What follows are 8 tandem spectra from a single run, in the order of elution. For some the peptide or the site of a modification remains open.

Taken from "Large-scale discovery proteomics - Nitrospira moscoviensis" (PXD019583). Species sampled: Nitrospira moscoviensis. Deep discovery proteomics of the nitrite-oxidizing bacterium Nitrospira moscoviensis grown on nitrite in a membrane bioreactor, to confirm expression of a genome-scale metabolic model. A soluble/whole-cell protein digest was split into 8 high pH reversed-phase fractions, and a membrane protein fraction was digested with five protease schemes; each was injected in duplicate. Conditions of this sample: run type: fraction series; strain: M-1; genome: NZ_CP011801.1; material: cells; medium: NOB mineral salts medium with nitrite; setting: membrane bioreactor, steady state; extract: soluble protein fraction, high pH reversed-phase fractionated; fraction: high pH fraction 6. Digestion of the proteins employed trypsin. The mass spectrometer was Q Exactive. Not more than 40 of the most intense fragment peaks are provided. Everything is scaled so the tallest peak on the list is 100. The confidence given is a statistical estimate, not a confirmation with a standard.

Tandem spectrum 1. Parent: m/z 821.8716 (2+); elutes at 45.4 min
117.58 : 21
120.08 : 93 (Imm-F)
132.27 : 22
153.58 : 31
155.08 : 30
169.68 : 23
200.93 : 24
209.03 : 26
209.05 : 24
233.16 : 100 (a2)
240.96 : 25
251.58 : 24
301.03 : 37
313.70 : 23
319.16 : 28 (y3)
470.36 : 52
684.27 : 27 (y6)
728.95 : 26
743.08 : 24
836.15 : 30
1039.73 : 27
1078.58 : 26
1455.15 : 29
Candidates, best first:
  FIGPTSENIAM(ox)M(ox)GDK (0.60)
Neutral mass: 1641.729 Da

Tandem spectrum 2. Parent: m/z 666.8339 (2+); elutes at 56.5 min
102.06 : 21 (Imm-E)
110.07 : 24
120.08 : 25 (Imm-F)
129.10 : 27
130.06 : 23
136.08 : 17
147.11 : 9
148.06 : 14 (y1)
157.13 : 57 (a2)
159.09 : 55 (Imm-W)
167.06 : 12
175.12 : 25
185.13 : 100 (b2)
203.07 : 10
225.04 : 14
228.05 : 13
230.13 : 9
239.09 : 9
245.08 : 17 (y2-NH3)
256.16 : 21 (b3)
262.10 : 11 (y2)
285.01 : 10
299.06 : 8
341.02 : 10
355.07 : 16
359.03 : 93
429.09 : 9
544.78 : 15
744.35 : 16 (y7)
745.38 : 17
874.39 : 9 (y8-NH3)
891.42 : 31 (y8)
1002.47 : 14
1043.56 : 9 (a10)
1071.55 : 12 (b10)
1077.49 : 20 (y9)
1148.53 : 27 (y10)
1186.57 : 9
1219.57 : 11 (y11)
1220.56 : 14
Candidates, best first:
  LAAWFRPSAANE (0.99)
Modifications: none; Formula: C61H89N17O17; Calculated mass: 1331.6622 Da; Protein match: Uncharacterized protein (NITMOv2_2062, A0A0K2GCA3); Taxon: Nitrospira moscoviensis; Neutral mass: 1331.653 Da; Order not shown by the fragments: R6-A10

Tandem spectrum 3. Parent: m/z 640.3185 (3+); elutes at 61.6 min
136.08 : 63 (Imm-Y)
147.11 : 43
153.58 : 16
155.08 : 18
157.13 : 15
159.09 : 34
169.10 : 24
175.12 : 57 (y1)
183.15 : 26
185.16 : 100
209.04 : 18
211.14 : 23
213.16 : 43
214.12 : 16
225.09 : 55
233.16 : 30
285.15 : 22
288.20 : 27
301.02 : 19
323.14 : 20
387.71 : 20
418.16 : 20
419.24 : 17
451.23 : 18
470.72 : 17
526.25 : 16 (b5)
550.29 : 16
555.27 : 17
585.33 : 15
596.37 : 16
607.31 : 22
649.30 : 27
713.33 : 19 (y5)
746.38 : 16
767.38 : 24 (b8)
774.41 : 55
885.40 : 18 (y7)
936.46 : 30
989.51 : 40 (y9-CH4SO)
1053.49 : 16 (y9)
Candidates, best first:
  HSVMAIAGVPATAYEM(ox)VR (0.90)
Modifications: oxidation on M16; Formula: C83H135N23O25S2; Calculated mass: 1917.9441 Da; Protein match: Putative Proteasome, beta subunit (NITMOv2_0803, A0A0K2G8F0); Taxon: Nitrospira moscoviensis; Neutral mass: 1917.934 Da; Order not shown by the fragments: H1-A5, I6-G8, P10-A11, T12-A13, Y14-V17

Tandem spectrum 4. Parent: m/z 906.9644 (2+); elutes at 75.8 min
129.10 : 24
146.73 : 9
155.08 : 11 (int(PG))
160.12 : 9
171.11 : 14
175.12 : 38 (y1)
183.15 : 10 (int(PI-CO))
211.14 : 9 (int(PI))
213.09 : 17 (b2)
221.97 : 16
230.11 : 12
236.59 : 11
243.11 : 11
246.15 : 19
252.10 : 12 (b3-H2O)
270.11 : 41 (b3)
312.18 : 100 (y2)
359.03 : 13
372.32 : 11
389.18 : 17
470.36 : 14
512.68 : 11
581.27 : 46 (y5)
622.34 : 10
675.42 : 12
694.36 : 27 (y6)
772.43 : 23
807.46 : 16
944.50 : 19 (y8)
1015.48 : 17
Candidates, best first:
  DPGFPIELHLIPGDHR (0.90)
Modifications: none; Formula: C83H125N23O23; Calculated mass: 1811.9319 Da; Protein match: Serine aminopeptidase S33 domain-containing protein (NITMOv2_4849, A0A0K2GKR5); Taxon: Nitrospira moscoviensis; Neutral mass: 1811.914 Da; Order not shown by the fragments: D1-P2, F4-L8, H9-L10, P12-D14

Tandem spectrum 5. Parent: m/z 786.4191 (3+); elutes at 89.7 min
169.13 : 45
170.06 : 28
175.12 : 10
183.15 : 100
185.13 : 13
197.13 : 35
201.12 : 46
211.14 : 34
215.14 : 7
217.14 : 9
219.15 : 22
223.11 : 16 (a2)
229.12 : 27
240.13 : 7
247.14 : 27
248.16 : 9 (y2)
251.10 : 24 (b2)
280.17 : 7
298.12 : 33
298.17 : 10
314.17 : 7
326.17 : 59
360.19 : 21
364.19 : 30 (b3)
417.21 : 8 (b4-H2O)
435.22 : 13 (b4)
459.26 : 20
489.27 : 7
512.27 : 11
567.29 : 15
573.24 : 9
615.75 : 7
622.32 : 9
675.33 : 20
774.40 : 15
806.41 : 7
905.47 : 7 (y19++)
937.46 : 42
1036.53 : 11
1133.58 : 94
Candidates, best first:
  SYLAIPVTSAGGGVLGHLAVMDTK (0.60)
Neutral mass: 2356.235 Da
Probably co-isolated: DLPIPVYVYTTYK, charge 2, m/z 786.42; its peaks: b2 229.12, b3 326.17, y4 512.27, y5 675.33, y6 774.40, y7 937.46, y8 1036.53, y9 1133.58

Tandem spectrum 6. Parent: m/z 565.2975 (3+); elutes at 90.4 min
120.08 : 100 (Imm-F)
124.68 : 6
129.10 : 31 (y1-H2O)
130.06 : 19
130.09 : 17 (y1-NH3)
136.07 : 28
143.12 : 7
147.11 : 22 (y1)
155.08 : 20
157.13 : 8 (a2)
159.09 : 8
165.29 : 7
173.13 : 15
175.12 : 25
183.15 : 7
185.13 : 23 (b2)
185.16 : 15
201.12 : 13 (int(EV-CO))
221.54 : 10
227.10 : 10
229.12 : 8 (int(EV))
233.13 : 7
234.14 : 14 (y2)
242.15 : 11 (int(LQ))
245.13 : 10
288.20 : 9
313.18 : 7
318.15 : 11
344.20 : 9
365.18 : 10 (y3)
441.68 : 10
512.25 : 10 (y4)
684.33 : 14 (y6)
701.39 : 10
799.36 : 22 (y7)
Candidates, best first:
  IALQAGEVIDATFMSK (0.90)
Modifications: none; Formula: C75H124N18O24S; Calculated mass: 1692.8757 Da; Protein match: Isocitrate dehydrogenase [NADP] (idh, A0A0K2G8E9); Taxon: Nitrospira moscoviensis; Neutral mass: 1692.871 Da; Order not shown by the fragments: I1-A2, L3-I9, A11-T12

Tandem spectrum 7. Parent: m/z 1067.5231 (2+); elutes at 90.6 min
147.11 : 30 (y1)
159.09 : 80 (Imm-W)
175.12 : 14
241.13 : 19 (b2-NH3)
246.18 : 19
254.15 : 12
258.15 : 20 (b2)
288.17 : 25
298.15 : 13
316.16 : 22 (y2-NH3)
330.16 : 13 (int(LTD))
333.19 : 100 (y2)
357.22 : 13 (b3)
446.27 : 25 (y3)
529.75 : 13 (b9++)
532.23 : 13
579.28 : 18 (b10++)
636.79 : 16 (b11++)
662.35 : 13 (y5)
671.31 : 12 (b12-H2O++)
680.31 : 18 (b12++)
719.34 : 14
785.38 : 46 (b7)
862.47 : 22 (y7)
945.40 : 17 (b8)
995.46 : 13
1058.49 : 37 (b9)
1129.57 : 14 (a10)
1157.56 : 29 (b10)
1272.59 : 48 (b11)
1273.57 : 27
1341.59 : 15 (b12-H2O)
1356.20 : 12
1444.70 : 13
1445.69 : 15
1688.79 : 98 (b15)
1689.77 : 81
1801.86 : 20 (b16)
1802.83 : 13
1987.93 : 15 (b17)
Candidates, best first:
  TRVPESDC(cam)IVDSLTDIWK (0.99)
Modifications: carbamidomethylation on C8; Formula: C92H148N24O32S; Calculated mass: 2133.0412 Da; Protein match: NADH-quinone oxidoreductase subunit C (nuoC, A0A0K2G6P8); Taxon: Nitrospira moscoviensis; Neutral mass: 2133.032 Da; Order not shown by the fragments: T1-R2, P4-D7, T14-D15

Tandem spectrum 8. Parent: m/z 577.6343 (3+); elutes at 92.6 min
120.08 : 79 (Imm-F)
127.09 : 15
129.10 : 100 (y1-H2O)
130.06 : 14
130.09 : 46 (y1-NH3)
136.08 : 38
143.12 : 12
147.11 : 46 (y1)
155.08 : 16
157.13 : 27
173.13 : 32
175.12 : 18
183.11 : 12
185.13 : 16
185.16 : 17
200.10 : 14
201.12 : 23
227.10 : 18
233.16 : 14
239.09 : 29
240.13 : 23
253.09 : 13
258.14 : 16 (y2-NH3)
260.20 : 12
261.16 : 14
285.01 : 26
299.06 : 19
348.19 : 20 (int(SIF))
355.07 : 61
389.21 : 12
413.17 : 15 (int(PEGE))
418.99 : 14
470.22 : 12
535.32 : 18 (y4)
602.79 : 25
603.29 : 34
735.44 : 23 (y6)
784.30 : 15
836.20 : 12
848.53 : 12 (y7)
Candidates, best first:
  QDPEGEAGVISIFLQK (0.90)
Modifications: none; Formula: C77H123N19O26; Calculated mass: 1729.8887 Da; Protein match: Putative UDP-glucose 4-epimerase (NITMOv2_4165, A0A0K2GHX0); Taxon: Nitrospira moscoviensis; Neutral mass: 1729.881 Da; Order not shown by the fragments: Q1-V9, S11-I12, F13-Q15